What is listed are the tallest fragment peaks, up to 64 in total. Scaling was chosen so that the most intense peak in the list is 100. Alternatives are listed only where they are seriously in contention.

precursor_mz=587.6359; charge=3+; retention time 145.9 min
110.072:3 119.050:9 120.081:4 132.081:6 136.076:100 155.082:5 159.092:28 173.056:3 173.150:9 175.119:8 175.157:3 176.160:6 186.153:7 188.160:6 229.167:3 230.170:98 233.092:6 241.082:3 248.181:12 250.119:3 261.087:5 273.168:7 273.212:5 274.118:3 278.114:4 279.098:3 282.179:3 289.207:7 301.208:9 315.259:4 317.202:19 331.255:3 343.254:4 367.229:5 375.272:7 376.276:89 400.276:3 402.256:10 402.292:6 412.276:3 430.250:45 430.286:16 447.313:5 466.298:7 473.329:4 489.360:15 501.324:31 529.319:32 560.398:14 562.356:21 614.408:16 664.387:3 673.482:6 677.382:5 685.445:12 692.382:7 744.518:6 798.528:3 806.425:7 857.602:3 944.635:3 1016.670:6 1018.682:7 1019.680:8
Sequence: [TMT6plex]-AEVYNYDDWK[TMT6plex] [very high]
Modified residues: a TMT 6/10/11-plex tag on the N-terminus and a TMT 6/10/11-plex tag on K10
Chemical formula: C76[13C]8H119N15[15N]2O24
Calculated monoisotopic mass: 1759.8823 Da
Precursor error: +2.0 ppm
Share of listed intensity explained: 63%
Bonds covered: 8 of 9
Observed mass: 1759.886 Da
Annotation: Imm-Y (136.076); Imm-W (159.092); cleaved tag (230.170); YN-CO internal (250.119); y2-NH3(2+) (273.168); a1 (273.212); YN internal (278.114); YD internal (279.098); b1 (301.208); y1 (376.276); a2 (402.256); b2 (430.250); a3 (501.324); b3 (529.319); y2 (562.356); a4 (664.387); y3 (677.382); b4 (692.382); b5 (806.425)

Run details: Species: Emiliania huxleyi. Proteolysis was carried out with trypsin. Mass spectrometer: Q Exactive HF. Fragmentation method: HCD.